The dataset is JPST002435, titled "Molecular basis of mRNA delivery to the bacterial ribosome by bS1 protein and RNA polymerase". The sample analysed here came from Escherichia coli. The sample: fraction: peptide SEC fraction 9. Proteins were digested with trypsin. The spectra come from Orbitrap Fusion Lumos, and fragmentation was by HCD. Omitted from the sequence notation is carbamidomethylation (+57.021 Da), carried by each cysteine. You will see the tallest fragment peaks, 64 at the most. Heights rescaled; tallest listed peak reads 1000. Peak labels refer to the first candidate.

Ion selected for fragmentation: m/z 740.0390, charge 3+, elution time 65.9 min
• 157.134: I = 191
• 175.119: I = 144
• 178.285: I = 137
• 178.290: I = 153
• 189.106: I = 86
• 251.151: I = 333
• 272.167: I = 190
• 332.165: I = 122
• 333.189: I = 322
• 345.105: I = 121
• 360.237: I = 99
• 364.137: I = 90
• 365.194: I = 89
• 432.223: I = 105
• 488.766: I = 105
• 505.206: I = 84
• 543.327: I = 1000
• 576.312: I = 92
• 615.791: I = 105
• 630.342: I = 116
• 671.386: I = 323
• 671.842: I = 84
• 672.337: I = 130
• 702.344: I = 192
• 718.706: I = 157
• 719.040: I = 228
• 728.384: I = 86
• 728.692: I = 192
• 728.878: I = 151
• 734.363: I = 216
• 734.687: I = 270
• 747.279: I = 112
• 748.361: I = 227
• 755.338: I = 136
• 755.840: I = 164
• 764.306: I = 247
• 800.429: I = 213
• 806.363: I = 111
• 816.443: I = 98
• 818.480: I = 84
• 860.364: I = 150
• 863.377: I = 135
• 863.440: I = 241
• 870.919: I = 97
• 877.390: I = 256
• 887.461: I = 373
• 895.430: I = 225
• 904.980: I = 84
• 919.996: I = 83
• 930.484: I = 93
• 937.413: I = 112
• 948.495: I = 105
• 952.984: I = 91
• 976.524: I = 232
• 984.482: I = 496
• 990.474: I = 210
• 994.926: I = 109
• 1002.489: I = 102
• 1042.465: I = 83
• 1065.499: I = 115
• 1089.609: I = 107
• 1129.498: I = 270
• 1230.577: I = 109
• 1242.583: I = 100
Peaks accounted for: 175.119 [y1+ +R], 360.237 [y3+ +GK], 576.312 [y5+ +TD], 748.361 [y7+ +GD], 895.430 [y8+ +F], 1042.465 [y9+ +M[Oxidation]], 1129.498 [y10+ +S], 1242.583 [y11+ +L], 870.919 [y15++], 984.482 [y17++ +NI], 702.344 [y18+++ +H], 251.151 [b2+ +LH], 365.194 [b3+ +N], 863.440 [b7+], 432.223 [b7++], 976.524 [b8+ +L], 488.766 [b8++], 1089.609 [b9+ +L], 1065.499 [y10-CH4SO+], 718.706 [precursor-CH4SO+++], 734.363 [precursor-NH3+++], 719.040 [precursor-CH4SO+++ iso1]
Best hit: LHNIEQQLLSM[Oxidation]FGDTDGKR
Match confidence: very high
Competing matches: n/a
Mods: oxidation on M11 | Calculated monoisotopic mass: 2217.0848 Da | Mass error: +4.7 ppm | Share of listed intensity explained: 36% | Bond coverage: 13 of 18 | Neutral mass: 2217.095 Da | Order not shown by the fragments: E5-Q7, G13-D14, T15-D16, G17-K18